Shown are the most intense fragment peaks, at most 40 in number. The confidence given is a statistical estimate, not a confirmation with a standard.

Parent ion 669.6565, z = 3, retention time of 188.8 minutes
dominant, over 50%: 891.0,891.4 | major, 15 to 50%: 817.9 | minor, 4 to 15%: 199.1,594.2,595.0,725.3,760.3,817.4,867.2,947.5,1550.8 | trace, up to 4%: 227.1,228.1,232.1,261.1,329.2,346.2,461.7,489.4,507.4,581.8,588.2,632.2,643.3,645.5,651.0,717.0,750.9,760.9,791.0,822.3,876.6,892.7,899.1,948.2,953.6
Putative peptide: IIFDGVNSAFHLWC(cam)N(deam)GR - toss-up
Marked peaks: 232.1 y2+ | 507.4 y4+ | 760.3 y13++ | 817.4 y14++ | 891.4 y15++ | 947.5 y16++ | 227.1 b2+ | 489.4 b4+ | 645.5 b6+ | 199.1 a2+

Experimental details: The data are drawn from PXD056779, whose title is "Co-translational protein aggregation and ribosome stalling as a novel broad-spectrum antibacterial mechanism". The analysed material came from Escherichia coli. Cleaved with trypsin. Acquisition instrument: LTQ Orbitrap Elite. Fragments were measured at unit resolution, so match them within 0.5 m/z.